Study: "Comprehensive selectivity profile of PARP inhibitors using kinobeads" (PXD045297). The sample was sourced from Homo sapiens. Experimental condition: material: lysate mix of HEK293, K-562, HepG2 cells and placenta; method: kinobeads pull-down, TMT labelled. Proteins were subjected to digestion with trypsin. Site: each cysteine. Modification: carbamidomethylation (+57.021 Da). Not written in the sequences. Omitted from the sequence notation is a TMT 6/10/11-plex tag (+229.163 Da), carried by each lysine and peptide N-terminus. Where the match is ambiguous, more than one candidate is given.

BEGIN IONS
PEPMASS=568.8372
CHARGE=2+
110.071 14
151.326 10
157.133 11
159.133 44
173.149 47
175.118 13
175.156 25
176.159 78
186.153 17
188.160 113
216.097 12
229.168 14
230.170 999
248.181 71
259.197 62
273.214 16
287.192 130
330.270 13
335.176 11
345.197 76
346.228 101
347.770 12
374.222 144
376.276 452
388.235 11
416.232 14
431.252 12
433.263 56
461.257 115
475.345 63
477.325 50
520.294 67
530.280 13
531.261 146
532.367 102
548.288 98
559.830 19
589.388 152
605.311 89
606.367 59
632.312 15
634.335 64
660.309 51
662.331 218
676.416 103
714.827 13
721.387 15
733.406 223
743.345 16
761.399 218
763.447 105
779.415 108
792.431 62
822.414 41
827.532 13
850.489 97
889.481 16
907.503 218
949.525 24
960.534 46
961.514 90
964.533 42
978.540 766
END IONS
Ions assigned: 230.17 tag ion | 259.20 a(1) | 287.19 b(1) | 346.23 a(2) | 374.22 b(2) | 376.28 y(1) | 433.26 a(3) | 461.26 b(3) | 475.35 y(2) | 520.29 a(4) | 530.28 b(4)-H2O | 532.37 y(3) | 548.29 b(4) | 559.83 parent-H2O 2+ | 589.39 y(4) | 605.31 b(5) | 634.34 a(6) | 662.33 b(6) | 676.42 y(5) | 733.41 a(7) | 761.40 b(7) | 763.45 y(6) | 850.49 y(7)
Peptide call: GSSSGGVK (confident)
Elemental formula: C42[13C]8H87N11[15N]2O16
Calculated mass: 1135.6603 Da
Precursor error: -0.4 ppm
Backbone bonds with an ion: 7 of 7
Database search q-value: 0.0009
Taxon: Homo sapiens